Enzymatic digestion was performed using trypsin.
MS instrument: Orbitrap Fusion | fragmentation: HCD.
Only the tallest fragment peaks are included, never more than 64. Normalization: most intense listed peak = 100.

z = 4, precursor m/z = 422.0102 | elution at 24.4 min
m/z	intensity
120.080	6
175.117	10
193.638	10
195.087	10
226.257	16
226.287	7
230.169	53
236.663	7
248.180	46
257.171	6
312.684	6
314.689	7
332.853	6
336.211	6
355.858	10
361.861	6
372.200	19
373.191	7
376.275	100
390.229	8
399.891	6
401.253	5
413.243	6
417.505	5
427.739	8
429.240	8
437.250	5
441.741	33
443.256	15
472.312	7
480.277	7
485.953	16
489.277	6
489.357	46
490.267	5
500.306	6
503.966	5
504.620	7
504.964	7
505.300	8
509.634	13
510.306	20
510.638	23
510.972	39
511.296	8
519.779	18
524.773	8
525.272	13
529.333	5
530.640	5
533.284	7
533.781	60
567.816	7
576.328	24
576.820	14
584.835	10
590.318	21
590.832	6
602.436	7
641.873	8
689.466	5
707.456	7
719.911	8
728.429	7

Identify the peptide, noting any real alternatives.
{"(+229.16)-RNQDRPSLLK(+229.16)": "99%"}

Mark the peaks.
193.64 is b1++, 230.17 is tag ion, 314.69 is b3++, 332.85 is b6+++, 361.86 is b7+++, 372.20 is b4++, 376.28 is y1, 417.51 is parent-H2O++++, 437.25 is b9+++, 441.74 is b5-NH3++, 472.31 is a2, 489.36 is y2, 490.27 is b6-NH3++, 500.31 is b2, 529.33 is y7++, 533.28 is b7-H2O++, 533.78 is b7-NH3++, 584.84 is y8-NH3++, 590.32 is b8-NH3++, 602.44 is y3, 641.87 is y9-NH3++, 689.47 is y4

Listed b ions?
b1, b2, b3, b4, b6, b7 and b9.

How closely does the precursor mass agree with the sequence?
Compared with the calculated m/z (422.0110), the error amounts to -1.9 ppm.

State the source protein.
Ceramide synthase 2 (CERS2, Q96G23), residues 122 to 131.